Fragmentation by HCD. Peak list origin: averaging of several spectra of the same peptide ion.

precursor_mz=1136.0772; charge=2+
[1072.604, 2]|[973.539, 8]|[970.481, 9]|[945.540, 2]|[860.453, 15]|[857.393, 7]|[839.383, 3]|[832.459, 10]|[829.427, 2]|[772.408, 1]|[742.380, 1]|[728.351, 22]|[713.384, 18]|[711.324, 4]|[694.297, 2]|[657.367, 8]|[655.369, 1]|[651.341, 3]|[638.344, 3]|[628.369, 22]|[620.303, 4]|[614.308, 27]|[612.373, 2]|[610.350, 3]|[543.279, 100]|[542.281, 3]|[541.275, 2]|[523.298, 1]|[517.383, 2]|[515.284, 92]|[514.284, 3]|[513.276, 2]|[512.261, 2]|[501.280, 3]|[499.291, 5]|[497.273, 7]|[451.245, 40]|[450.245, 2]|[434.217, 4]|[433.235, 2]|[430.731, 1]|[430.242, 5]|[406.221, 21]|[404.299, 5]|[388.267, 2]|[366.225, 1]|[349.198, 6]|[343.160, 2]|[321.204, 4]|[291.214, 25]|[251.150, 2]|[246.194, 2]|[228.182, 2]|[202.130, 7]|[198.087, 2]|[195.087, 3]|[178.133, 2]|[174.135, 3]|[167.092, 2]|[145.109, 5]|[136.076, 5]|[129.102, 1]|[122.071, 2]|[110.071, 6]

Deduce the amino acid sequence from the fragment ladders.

At charge 2+, a precursor m/z of 1136.0772 gives a neutral mass of 2270.140 Da.

y series | from C-terminus | start H2O + H+ (19.018):
y1 291.214: +272.196 = K(+144.10)
y(n) 451.245: +160.031 = perhaps C + G (order unknown)
y(n) 614.308: +163.063 = Y
y(n) 728.351: +114.043 = N
y(n) 857.393: +129.042 = E
y(n) 970.481: +113.088 = L/I
The gap from the last y ion to the whole peptide (MH+) is 1300.67, which corresponds to a gap, not read here

b ions, from the N-terminus, starting at a proton (1.007):
b1 202.130: +201.123 = G with the terminal +144.10
b2 349.198: +147.068 = F
b3 406.221: +57.023 = G
b4 543.279: +137.058 = H
b6 713.384: +170.105 = perhaps A + V, or G + L/I (order unknown)
b7 860.453: +147.069 = F
b8 973.539: +113.086 = L/I
b9 1072.604: +99.065 = V

From b 1072.604, y 970.481 and the neutral mass: 229.07 = perhaps D + N (order unknown)

Reading, N- to C-terminus: [iTRAQ4plex]-GFGH(170.105 Da)FLV(229.07 Da)LENY(160.031 Da)K[iTRAQ4plex] (unresolved stretches are given as masses). Read L as L or I.

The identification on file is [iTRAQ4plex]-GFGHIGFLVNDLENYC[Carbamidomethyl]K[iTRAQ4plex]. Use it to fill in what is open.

IG weighs 170.106, for the gap of 170.105.
ND weighs 229.070, for the gap of 229.07.
C[Carbamidomethyl] weighs 160.031, for the gap of 160.031.
The peptide's calculated mass is 2270.140 Da.

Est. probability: 0.99
Interpreted peaks:
110.07: Imm-H
136.08: Imm-Y
145.11: cleaved tag
167.09: int. GH-28
174.14: a1
195.09: int. GH
202.13: b1
251.15: int. HI
291.21: y1
321.20: a2
343.16: int. NDL
349.20: b2
406.22: b3
433.24: y2-18
434.22: y2-17
451.25: y2
515.28: a4
543.28: b4
614.31: y3
651.34: b11^2
711.32: y4-17
713.38: b6
728.35: y4
772.41: b13^2
829.43: b14^2
832.46: a7
839.38: y5-18
857.39: y5
860.45: b7
945.54: a8
970.48: y6
973.54: b8
1072.60: b9